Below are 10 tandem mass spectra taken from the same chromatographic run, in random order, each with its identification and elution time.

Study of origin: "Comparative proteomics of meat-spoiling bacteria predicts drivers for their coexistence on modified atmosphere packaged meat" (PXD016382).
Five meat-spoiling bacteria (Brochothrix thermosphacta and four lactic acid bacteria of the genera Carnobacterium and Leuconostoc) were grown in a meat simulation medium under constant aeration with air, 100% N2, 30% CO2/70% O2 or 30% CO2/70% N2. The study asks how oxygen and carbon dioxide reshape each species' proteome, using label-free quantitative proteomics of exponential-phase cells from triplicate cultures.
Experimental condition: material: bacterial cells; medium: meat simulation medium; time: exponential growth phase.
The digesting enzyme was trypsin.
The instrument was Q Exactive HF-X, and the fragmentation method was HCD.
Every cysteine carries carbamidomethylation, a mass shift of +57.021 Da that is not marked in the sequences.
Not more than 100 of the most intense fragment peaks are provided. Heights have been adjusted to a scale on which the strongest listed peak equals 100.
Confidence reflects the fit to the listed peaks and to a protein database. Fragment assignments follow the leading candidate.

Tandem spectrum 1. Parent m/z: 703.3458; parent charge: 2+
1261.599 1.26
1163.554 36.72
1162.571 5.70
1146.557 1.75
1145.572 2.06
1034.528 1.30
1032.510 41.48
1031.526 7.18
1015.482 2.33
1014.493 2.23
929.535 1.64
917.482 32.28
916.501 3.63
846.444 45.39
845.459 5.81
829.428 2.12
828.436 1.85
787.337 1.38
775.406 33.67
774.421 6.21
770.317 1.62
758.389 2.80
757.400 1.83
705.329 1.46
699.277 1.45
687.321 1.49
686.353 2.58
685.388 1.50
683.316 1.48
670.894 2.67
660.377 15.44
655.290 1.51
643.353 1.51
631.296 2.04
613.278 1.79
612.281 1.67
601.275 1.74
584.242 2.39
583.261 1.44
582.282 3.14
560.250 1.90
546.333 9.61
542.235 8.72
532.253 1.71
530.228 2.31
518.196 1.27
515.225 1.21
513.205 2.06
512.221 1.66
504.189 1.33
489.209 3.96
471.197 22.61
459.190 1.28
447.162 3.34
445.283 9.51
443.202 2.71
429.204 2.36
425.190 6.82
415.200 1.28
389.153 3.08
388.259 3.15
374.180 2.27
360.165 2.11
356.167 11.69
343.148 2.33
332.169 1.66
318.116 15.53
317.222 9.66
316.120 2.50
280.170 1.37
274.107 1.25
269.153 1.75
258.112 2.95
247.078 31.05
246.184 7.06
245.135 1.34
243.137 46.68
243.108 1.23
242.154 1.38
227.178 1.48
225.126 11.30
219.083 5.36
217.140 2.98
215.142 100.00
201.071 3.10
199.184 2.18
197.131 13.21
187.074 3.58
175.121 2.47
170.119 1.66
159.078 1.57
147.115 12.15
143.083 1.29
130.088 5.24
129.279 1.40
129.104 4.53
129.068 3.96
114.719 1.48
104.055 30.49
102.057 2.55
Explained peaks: 147.12 -> y1+ +K | 246.18 -> y2+ +V | 317.22 -> y3+ +A | 388.26 -> y4+ +A | 445.28 -> y5+ +G | 546.33 -> y6+ +T | 660.38 -> y7+ +N | 775.41 -> y8+ +N(deam) | 846.44 -> y9+ +A | 917.48 -> y10+ +A | 1032.51 -> y11+ +D | 1163.55 -> y12+ +M | 582.28 -> y12++ | 243.14 -> b2+ +EI | 374.18 -> b3+ +M | 489.21 -> b4+ +D | 560.25 -> b5+ +A | 129.10 -> y1-H2O+ | 130.09 -> y1-NH3+ | 643.35 -> y7-NH3+ | 757.40 -> y8-H2O+ | 828.44 -> y9-H2O+ | 1014.49 -> y11-H2O+ | 1015.48 -> y11-NH3+ | 225.13 -> b2-H2O+ | 356.17 -> b3-H2O+ | 471.20 -> b4-H2O+ | 542.24 -> b5-H2O+ | 613.28 -> b6-H2O+ | 102.06 -> a1+ | 215.14 -> a2+ | 532.25 -> a5+ | 129.07 -> GA internal | 143.08 -> AA internal | 159.08 -> TG internal | 187.07 -> DA internal | 217.14 -> IM-CO internal | 219.08 -> MD-CO internal | 242.15 -> AAV internal | 245.14 -> IM internal | 247.08 -> MD internal | 258.11 -> DAA internal | 318.12 -> MDA internal | 360.17 -> IMD internal | 389.15 -> MDAA internal | 104.06 -> immonium M
Assignment: EIMDAAN(deam)NTGAAVK - almost certain
RT: 35.6 min

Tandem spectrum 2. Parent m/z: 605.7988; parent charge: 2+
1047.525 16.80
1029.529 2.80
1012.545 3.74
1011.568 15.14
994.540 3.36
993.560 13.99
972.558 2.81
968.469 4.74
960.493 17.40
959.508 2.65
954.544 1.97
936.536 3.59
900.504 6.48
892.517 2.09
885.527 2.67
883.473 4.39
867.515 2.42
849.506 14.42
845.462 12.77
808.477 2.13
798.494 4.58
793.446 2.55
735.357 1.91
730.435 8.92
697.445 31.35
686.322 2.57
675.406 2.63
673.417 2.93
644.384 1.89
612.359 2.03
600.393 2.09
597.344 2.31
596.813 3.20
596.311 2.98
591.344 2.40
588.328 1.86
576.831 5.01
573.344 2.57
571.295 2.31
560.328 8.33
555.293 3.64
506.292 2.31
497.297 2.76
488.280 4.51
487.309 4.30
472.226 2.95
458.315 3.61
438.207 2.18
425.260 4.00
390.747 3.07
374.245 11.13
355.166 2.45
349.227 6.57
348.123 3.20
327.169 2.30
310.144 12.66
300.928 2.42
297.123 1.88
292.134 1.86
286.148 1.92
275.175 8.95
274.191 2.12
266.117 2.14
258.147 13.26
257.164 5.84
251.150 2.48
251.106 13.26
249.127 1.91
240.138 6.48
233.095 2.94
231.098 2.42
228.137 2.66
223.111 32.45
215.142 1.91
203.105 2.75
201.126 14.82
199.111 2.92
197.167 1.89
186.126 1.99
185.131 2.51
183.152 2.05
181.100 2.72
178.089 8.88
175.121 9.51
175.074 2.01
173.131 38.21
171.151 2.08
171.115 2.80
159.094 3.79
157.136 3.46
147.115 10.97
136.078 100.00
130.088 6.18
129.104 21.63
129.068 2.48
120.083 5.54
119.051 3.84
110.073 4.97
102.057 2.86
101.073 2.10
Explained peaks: 147.12 -> y1+ +K | 275.18 -> y2+ +Q | 374.25 -> y3+ +V | 560.33 -> y4+ +W | 673.42 -> y5+ +L | 730.44 -> y6+ +G | 845.46 -> y7+ +N(deam) | 960.49 -> y8+ +D | 1047.53 -> y9+ +S | 251.11 -> b2+ +YS | 129.10 -> y1-H2O+ | 130.09 -> y1-NH3+ | 257.16 -> y2-H2O+ | 258.15 -> y2-NH3+ | 233.10 -> b2-H2O+ | 348.12 -> b3-H2O+ | 223.11 -> a2+ | 171.12 -> GL internal | 228.14 -> VQ internal | 472.23 -> N(deam)GLW internal | 101.07 -> immonium Q | 136.08 -> immonium Y | 159.09 -> immonium W
Assignment: YSDN(deam)GLWVQK - almost certain
RT: 41.4 min

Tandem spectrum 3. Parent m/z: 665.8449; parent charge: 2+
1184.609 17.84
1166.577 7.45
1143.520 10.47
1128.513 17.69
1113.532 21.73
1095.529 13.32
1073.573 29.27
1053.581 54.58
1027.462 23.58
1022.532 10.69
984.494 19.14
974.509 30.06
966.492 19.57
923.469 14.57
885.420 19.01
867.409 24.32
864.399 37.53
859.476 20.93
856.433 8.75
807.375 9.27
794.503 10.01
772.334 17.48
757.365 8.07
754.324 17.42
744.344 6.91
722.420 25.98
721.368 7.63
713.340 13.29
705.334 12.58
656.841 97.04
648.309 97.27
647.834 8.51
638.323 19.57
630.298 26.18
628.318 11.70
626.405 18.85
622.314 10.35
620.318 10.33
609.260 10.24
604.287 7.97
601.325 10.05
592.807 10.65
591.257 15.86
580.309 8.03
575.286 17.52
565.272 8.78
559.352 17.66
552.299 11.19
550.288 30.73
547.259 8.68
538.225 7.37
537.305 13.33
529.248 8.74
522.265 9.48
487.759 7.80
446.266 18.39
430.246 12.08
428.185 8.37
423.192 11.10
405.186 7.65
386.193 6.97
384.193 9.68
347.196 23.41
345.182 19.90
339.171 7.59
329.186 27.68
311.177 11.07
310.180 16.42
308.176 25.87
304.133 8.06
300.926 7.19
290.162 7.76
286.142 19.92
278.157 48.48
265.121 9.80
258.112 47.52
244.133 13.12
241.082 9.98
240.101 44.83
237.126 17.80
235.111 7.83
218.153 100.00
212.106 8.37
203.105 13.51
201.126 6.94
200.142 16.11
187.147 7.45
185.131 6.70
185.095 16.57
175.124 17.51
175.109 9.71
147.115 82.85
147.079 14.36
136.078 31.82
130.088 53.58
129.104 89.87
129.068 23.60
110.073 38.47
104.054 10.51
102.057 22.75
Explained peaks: 147.12 -> y1+ +K | 218.15 -> y2+ +A | 347.20 -> y3+ +E | 446.27 -> y4+ +V | 559.35 -> y5+ +L | 722.42 -> y6+ +Y | 859.48 -> y7+ +H | 430.25 -> y7++ | 974.51 -> y8+ +N(deam) | 487.76 -> y8++ | 1073.57 -> y9+ +V | 601.33 -> y10++ +Q | 258.11 -> b2+ +EQ | 609.26 -> b5+ +VN(deam)H | 772.33 -> b6+ +Y | 885.42 -> b7+ +L | 984.49 -> b8+ +V | 1113.53 -> b9+ +E | 129.10 -> y1-H2O+ | 130.09 -> y1-NH3+ | 200.14 -> y2-H2O+ | 201.13 -> y2-NH3+ | 1184.61 -> y10-NH3+ | 592.81 -> y10-NH3++ | 240.10 -> b2-H2O+ | 241.08 -> b2-NH3+ | 339.17 -> b3-H2O+ | 591.26 -> b5-H2O+ | 754.32 -> b6-H2O+ | 867.41 -> b7-H2O+ | 966.49 -> b8-H2O+ | 1095.53 -> b9-H2O+ | 1166.58 -> b10-H2O+ | 102.06 -> a1+ | 329.19 -> a3+ | 744.34 -> a6+ | 656.84 -> precursor-H2O++ | 529.25 -> N(deam)HYL internal | 110.07 -> immonium H | 136.08 -> immonium Y
Assignment: EQVN(deam)HYLVEAK - almost certain
RT: 35.7 min

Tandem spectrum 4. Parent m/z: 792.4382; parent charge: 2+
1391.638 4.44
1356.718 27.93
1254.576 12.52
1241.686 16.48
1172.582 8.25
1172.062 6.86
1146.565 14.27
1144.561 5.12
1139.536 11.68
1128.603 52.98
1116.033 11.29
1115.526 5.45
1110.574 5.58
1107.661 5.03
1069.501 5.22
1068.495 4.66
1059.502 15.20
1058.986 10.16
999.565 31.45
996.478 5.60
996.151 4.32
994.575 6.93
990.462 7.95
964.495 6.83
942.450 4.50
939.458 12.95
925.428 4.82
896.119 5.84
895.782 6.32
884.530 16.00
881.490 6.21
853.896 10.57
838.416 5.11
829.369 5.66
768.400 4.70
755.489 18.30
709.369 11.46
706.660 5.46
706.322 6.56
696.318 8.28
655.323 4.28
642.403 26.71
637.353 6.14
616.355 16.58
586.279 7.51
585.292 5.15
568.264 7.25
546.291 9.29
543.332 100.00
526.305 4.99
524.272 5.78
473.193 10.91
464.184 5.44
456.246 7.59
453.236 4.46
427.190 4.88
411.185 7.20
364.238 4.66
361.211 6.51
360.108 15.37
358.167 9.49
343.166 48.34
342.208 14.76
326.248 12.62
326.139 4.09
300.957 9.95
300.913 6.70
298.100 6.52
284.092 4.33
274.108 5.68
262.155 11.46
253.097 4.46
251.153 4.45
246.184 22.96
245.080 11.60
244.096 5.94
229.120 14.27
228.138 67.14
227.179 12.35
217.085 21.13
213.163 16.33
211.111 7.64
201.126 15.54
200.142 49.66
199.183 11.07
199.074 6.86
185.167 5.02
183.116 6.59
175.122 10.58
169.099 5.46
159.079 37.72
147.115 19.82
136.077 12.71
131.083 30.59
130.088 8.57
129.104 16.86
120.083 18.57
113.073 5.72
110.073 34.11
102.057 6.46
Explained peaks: 175.12 -> y1+ +R | 262.16 -> y2+ +S | 543.33 -> y5+ +PAI | 642.40 -> y6+ +V | 755.49 -> y7+ +L | 884.53 -> y8+ +E | 999.57 -> y9+ +D | 1128.60 -> y10+ +E | 1241.69 -> y11+ +I | 1356.72 -> y12+ +D | 228.14 -> b2+ +NL | 343.17 -> b3+ +D | 456.25 -> b4+ +I | 585.29 -> b5+ +E | 829.37 -> b7+ +DE | 942.45 -> b8+ +L | 526.31 -> y5-NH3+ | 211.11 -> b2-NH3+ | 326.14 -> b3-NH3+ | 568.26 -> b5-NH3+ | 925.43 -> b8-NH3+ | 200.14 -> a2+ | 169.10 -> PA internal | 183.12 -> IS-H2O internal | 185.17 -> LV-CO internal | 201.13 -> IS internal | 213.16 -> LV internal | 217.09 -> ED-CO internal | 229.12 -> LD internal | 245.08 -> ED internal | 342.21 -> LDI internal | 358.17 -> DIE internal | 473.19 -> DIED internal | 102.06 -> immonium E
Assignment: NLDIEDELVPAISR - highly likely
RT: 57.4 min

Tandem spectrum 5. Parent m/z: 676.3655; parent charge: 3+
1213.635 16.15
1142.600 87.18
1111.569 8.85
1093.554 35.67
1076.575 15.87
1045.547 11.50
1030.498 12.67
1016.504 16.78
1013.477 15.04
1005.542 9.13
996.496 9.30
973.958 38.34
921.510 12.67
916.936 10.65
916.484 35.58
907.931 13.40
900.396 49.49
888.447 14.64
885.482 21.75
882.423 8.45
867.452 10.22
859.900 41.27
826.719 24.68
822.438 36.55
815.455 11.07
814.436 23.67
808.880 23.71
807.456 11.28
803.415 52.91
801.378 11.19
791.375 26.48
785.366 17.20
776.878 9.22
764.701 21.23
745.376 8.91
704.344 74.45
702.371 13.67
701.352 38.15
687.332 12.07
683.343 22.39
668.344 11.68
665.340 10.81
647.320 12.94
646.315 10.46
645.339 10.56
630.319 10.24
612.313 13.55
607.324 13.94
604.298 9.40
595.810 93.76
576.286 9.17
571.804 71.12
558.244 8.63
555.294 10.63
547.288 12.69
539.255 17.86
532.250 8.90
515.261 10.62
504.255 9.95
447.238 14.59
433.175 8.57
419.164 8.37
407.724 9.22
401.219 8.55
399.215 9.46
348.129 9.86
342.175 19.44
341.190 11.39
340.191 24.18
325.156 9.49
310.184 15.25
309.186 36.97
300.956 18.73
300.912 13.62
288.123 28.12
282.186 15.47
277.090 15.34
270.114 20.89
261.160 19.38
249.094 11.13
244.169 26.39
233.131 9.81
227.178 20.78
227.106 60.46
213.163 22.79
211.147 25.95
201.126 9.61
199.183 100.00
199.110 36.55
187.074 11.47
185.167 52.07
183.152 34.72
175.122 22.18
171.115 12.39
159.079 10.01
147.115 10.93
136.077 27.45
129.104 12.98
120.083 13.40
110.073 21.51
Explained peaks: 147.12 -> y1+ +K | 310.18 -> y2+ +Y | 447.24 -> y3+ +H | 576.29 -> y4+ +E | 647.32 -> y5+ +A | 704.34 -> y6+ +G | 803.42 -> y7+ +V | 1045.55 -> y9+ +EI | 1142.60 -> y10+ +P | 571.80 -> y10++ | 1213.64 -> y11+ +A | 607.32 -> y11++ | 211.15 -> b2+ +PL | 282.19 -> b3+ +A | 630.32 -> b7+ | 701.35 -> b8+ +A | 814.44 -> b9+ +L | 885.48 -> b10+ +A | 1111.57 -> b12+ +PE | 129.10 -> y1-H2O+ | 612.31 -> b7-H2O+ | 683.34 -> b8-H2O+ | 1093.55 -> b12-H2O+ | 183.15 -> a2+ | 340.19 -> PEI internal | 110.07 -> immonium H | 136.08 -> immonium Y
Assignment: PLASSSSALAPEIVGAEHYK - almost certain
RT: 45.9 min

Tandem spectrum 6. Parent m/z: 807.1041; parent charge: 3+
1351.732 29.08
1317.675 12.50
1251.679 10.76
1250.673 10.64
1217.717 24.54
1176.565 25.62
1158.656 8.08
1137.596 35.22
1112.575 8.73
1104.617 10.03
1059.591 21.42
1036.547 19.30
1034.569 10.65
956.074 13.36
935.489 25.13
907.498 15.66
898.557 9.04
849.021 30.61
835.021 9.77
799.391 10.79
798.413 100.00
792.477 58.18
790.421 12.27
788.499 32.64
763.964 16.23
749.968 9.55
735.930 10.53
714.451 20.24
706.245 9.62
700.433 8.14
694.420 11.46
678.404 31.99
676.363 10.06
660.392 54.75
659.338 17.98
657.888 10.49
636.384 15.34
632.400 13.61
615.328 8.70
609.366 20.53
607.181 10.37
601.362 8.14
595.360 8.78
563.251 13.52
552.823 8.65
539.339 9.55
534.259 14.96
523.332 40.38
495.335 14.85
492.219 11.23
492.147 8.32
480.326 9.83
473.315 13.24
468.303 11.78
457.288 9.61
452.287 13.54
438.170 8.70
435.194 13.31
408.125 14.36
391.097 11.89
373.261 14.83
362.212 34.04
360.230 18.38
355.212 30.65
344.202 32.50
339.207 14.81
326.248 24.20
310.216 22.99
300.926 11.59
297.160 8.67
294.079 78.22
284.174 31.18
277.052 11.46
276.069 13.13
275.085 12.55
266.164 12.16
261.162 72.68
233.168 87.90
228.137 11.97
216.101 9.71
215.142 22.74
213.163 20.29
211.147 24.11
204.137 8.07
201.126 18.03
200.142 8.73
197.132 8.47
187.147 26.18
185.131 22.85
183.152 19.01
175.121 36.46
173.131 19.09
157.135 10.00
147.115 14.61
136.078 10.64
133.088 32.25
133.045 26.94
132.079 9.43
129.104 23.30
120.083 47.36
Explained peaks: 294.08 -> y2+ +CD | 408.13 -> y3+ +N | 185.13 -> b2+ +IA | 552.82 -> b10++ | 1217.72 -> b11+ +I | 609.37 -> b11++ | 657.89 -> b12++ +P | 763.96 -> b14++ +IV | 792.48 -> b15++ +G | 849.02 -> b16++ +I | 898.56 -> b17++ +V | 956.07 -> b18++ +D | 276.07 -> y2-H2O+ | 391.10 -> y3-NH3+ | 492.15 -> y4-NH3+ | 607.18 -> y5-NH3+ | 706.25 -> y6-NH3+ | 157.14 -> a2+ | 133.05 -> immonium C(cam)
Assignment: IAVQEAHKLNIPIVGIVDTNCD - almost certain
RT: 55.8 min

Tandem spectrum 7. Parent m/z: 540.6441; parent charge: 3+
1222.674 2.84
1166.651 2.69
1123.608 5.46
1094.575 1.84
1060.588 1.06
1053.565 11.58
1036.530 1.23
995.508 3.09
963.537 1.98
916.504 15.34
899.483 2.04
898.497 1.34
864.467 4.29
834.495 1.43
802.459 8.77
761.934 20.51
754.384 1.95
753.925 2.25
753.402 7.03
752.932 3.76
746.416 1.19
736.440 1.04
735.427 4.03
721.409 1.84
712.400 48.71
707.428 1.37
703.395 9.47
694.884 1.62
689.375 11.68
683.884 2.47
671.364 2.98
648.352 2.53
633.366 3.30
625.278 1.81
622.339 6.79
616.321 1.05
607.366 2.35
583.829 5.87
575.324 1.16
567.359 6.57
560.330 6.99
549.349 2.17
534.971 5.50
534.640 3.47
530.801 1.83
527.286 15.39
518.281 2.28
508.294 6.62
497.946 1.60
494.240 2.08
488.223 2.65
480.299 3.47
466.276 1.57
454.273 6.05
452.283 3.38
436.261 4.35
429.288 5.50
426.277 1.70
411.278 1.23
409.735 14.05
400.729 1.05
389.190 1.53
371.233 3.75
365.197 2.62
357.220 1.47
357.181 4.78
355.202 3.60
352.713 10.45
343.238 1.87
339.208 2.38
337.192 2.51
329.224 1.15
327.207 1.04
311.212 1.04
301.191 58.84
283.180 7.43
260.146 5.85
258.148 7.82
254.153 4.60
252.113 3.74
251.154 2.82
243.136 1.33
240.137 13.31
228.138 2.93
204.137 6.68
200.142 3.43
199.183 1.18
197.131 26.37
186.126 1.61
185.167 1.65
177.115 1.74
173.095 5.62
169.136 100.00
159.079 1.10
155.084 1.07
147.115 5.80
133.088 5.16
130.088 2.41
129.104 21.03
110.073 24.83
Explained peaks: 147.12 -> y1+ +K | 204.14 -> y2+ +G | 301.19 -> y3+ +P | 429.29 -> y4+ +K | 560.33 -> y5+ +M | 689.38 -> y6+ +E | 802.46 -> y7+ +I | 916.50 -> y8+ +N | 1053.57 -> y9+ +H | 527.29 -> y9++ | 1166.65 -> y10+ +I | 583.83 -> y10++ | 633.37 -> y11++ +V | 683.88 -> y12++ +T | 712.40 -> y13++ +G | 761.93 -> y14++ +V | 508.29 -> y14+++ | 197.13 -> b2+ +PV | 254.15 -> b3+ +G | 355.20 -> b4+ +T | 454.27 -> b5+ +V | 567.36 -> b6+ +I | 352.71 -> b7++ +H | 409.74 -> b8++ +N | 466.28 -> b9++ +I | 1060.59 -> b10+ +E | 530.80 -> b10++ | 129.10 -> y1-H2O+ | 130.09 -> y1-NH3+ | 186.13 -> y2-H2O+ | 283.18 -> y3-H2O+ | 411.28 -> y4-H2O+ | 671.36 -> y6-H2O+ | 898.50 -> y8-H2O+ | 899.48 -> y8-NH3+ | 1036.53 -> y9-NH3+ | 518.28 -> y9-H2O++ | 703.40 -> y13-H2O++ | 752.93 -> y14-H2O++ | 337.19 -> b4-H2O+ | 436.26 -> b5-H2O+ | 549.35 -> b6-H2O+ | 400.73 -> b8-H2O++ | 169.14 -> a2+ | 327.21 -> a4+ | 426.28 -> a5+ | 534.64 -> precursor-H2O+++ | 534.97 -> precursor-NH3+++ | 155.08 -> PG internal | 159.08 -> GT internal | 200.14 -> NI-CO internal | 228.14 -> NI internal | 240.14 -> VGT-H2O internal | 243.14 -> IE internal | 251.15 -> IH internal | 252.11 -> HN internal | 258.15 -> VGT internal | 260.15 -> MK internal | 357.18 -> NIE internal | 357.22 -> VGTV internal | 365.20 -> IHN internal | 371.23 -> GTVI internal | 389.19 -> EMK internal | 488.22 -> NIEM internal | 494.24 -> HNIE internal | 110.07 -> immonium H
Assignment: PVGTVIHNIEMKPGK - almost certain
RT: 58.2 min

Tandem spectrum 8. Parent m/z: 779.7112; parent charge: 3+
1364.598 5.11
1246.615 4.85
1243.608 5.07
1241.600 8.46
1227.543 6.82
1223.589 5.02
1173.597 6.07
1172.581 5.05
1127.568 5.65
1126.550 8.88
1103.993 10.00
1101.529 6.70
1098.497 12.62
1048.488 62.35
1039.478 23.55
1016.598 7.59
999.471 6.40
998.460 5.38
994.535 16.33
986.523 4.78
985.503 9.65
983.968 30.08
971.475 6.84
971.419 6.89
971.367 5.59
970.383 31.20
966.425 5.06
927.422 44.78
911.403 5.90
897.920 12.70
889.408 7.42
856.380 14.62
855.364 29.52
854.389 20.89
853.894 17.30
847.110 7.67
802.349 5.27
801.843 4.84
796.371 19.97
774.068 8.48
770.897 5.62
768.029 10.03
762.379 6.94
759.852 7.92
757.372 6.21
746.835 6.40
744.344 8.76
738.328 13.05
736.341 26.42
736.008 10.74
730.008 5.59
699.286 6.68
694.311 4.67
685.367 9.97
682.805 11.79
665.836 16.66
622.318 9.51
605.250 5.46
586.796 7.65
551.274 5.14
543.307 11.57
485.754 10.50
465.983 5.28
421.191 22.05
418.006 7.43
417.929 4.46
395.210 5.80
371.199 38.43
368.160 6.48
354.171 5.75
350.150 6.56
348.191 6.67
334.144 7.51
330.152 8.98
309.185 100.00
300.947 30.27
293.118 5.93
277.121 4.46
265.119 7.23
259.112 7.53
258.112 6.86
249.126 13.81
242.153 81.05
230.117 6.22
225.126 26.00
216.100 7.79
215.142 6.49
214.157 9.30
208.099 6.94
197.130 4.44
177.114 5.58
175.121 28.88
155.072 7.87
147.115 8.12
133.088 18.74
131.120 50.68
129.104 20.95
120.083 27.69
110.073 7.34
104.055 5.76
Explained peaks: 175.12 -> y1+ +R | 421.19 -> y3+ +MD | 699.29 -> y5+ +YD | 350.15 -> y5++ | 855.36 -> y7+ +GV | 1098.50 -> y9+ +KN(deam) | 1227.54 -> y10+ +E | 1364.60 -> y11+ +H | 682.81 -> y11++ | 746.84 -> y12++ +Q | 796.37 -> y13++ +V | 853.89 -> y14++ +D | 927.42 -> y15++ +F | 983.97 -> y16++ +L | 1048.49 -> y17++ +E | 242.15 -> b2+ +LQ | 371.20 -> b3+ +E | 738.33 -> y12-NH3++ | 1039.48 -> y17-H2O++ | 1103.99 -> y18-NH3++ | 225.13 -> b2-NH3+ | 354.17 -> b3-NH3+ | 214.16 -> a2+ | 230.12 -> QE-CO internal | 258.11 -> QE internal | 395.21 -> HEK internal | 104.06 -> immonium M | 110.07 -> immonium H | 120.08 -> immonium F | 854.39 -> y14++ M+1
Assignment: LQELFDVQHEKN(deam)GVYDMDR - almost certain
RT: 46.8 min

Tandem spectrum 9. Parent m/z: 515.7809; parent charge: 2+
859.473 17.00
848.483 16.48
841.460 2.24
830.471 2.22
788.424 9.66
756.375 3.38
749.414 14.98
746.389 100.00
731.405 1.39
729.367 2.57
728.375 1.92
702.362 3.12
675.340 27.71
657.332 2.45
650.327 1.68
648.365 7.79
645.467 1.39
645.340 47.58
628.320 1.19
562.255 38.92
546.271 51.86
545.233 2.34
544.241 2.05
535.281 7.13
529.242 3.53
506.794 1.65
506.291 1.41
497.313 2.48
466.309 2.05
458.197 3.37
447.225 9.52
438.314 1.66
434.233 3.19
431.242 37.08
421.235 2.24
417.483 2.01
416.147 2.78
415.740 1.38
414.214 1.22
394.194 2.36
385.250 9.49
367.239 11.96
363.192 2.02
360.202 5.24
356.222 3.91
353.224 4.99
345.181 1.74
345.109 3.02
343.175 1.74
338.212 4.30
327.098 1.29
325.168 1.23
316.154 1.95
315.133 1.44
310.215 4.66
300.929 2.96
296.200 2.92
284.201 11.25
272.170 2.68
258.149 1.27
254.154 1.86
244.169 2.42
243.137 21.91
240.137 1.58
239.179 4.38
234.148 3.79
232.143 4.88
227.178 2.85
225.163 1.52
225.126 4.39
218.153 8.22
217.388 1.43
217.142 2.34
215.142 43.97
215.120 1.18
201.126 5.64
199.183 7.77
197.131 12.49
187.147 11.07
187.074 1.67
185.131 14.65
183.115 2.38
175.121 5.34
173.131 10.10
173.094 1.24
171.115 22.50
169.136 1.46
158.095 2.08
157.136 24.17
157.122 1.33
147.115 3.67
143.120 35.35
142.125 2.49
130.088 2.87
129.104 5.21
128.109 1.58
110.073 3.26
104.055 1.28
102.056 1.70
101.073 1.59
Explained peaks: 147.12 -> y1+ +K | 218.15 -> y2+ +A | 447.23 -> y5+ +GGD | 562.26 -> y6+ +N(deam) | 675.34 -> y7+ +L | 788.42 -> y8+ +I | 243.14 -> b2+ +EL | 356.22 -> b3+ +I | 129.10 -> y1-H2O+ | 130.09 -> y1-NH3+ | 201.13 -> y2-NH3+ | 316.15 -> y3-NH3+ | 544.24 -> y6-H2O+ | 545.23 -> y6-NH3+ | 657.33 -> y7-H2O+ | 225.13 -> b2-H2O+ | 338.21 -> b3-H2O+ | 102.06 -> a1+ | 215.14 -> a2+ | 345.11 -> N(deam)GGD internal
Assignment: ELILN(deam)GGDAK - almost certain
RT: 38.8 min

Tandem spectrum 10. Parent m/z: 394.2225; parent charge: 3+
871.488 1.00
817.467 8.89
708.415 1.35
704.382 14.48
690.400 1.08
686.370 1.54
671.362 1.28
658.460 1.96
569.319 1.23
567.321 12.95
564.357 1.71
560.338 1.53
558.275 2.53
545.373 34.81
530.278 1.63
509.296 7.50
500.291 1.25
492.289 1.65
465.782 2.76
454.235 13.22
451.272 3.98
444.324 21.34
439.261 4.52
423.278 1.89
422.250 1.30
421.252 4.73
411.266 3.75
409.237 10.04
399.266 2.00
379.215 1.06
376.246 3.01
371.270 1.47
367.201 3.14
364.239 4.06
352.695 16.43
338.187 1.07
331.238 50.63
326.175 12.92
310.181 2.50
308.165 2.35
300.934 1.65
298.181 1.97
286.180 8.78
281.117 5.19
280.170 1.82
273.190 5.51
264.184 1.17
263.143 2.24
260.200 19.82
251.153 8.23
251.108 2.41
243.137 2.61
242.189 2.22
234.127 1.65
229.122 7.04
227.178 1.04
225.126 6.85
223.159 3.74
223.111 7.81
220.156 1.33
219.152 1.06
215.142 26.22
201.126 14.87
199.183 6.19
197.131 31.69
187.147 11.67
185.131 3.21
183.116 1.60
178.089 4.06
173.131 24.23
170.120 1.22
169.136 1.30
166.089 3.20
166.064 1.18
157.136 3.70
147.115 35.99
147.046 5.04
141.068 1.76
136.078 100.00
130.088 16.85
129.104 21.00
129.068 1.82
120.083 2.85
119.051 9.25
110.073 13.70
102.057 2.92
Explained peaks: 147.12 -> y1+ +K | 310.18 -> y2+ +Y | 367.20 -> y3+ +G | 454.24 -> y4+ +S | 567.32 -> y5+ +L | 704.38 -> y6+ +H | 352.70 -> y6++ | 817.47 -> y7+ +L | 409.24 -> y7++ | 465.78 -> y8++ +L | 509.30 -> y9++ +S | 251.11 -> b2+ +YS | 129.10 -> y1-H2O+ | 130.09 -> y1-NH3+ | 686.37 -> y6-H2O+ | 500.29 -> y9-H2O++ | 223.11 -> a2+ | 338.19 -> HLS internal | 364.24 -> LLH internal | 451.27 -> SLLH internal | 110.07 -> immonium H | 136.08 -> immonium Y
Assignment: YSLLHLSGYK - almost certain
RT: 43.4 min